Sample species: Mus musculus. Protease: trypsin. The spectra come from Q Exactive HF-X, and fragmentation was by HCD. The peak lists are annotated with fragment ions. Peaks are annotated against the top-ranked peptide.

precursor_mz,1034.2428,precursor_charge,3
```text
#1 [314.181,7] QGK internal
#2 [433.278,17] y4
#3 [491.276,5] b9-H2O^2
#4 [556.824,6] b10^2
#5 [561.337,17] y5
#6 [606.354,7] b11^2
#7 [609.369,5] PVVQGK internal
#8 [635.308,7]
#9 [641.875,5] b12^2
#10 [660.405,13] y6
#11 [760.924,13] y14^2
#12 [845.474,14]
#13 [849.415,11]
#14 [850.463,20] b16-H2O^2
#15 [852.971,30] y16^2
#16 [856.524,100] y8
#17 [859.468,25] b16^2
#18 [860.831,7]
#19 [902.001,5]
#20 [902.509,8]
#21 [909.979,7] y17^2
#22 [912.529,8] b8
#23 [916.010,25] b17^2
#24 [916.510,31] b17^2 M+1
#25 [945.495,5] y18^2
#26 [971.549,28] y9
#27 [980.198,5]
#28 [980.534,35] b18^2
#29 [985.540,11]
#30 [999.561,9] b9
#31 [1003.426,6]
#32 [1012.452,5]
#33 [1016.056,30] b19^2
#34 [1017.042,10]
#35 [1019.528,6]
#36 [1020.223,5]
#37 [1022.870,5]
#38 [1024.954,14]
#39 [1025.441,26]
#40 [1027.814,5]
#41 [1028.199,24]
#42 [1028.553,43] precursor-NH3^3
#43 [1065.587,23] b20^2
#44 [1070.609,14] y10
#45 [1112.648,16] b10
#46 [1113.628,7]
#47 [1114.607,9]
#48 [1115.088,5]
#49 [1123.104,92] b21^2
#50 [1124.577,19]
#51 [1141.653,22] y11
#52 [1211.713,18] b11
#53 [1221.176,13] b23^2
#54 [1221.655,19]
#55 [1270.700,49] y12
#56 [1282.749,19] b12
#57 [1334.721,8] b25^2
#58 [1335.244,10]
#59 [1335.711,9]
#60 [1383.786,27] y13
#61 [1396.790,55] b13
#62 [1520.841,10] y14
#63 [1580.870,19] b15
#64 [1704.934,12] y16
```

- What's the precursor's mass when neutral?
  The expression (m/z − 1.00728) × 3 evaluates to 3099.707 Da.

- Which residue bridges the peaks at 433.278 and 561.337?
  gap=128.059; residue=glutamine (Q); residue mass=128.059

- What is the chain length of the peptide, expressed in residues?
  Residues: 29.

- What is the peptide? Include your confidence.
  VTNRNITLSLVANPSHLEAVDPVVQGKTK
Estimated probability: 99%
Could also be: none in contention

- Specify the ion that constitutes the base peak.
  The m/z 856.524 peak is y8, meaning the last 8 residues (PVVQGKTK), charge 1+.

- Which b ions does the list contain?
  b8, b9, b10, b11, b12, b13, b15, b16, b17, b18, b19, b20, b21, b23 and b25.

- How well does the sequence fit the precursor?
  Since the calculated m/z is 1034.2420, the error works out to +0.8 ppm.